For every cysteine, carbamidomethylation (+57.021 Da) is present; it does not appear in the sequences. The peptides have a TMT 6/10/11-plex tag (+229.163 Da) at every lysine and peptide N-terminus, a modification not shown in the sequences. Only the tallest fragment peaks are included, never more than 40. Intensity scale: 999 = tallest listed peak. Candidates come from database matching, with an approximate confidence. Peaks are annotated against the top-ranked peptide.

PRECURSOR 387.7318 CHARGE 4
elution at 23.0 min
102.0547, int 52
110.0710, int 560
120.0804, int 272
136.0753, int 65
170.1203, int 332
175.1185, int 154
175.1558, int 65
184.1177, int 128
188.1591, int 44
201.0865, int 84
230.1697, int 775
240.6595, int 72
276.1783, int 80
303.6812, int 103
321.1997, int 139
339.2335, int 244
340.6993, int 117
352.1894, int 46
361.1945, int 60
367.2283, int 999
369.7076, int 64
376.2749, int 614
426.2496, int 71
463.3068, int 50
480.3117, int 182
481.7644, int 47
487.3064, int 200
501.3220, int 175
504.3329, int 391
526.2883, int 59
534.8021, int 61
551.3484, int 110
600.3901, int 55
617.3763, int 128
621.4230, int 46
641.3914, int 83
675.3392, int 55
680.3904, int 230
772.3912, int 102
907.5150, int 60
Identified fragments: y1+ +K (376.27) | y2+ +Q (504.33) | y3+ +H (641.39) | y3++ (321.20) | y7++ (534.80) | b1+ +H (367.23) | b1++ (184.12) | b2+ +L (480.31) | b2++ (240.66) | b3+ +A (551.35) | b3++ (276.18) | b4+ +E (680.39) | b4++ (340.70) | b6+ +LN (907.52) | y2-NH3+ (487.31) | y4-NH3++ (369.71) | y5-NH3++ (426.25) | y7-NH3++ (526.29) | a1+ (339.23) | int AE (201.09) | immonium E (102.05) | immonium H (110.07) | cleaved tag (230.17)
Suggested sequence: HLAELNHQK (99%)
Elemental formula: C63[13C]8H116N18[15N]2O18
Theoretical neutral mass: 1546.8986 Da
Explained intensity: 75%
Cleavages seen: 7 of 8
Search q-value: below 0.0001
Species: Felis catus
Order taken from the database: L5-N6

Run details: Sample source (organism): Felis catus. Sample details: material: kidney cortex. The sample was digested using trypsin. Mass spectrometer: Orbitrap Fusion Lumos.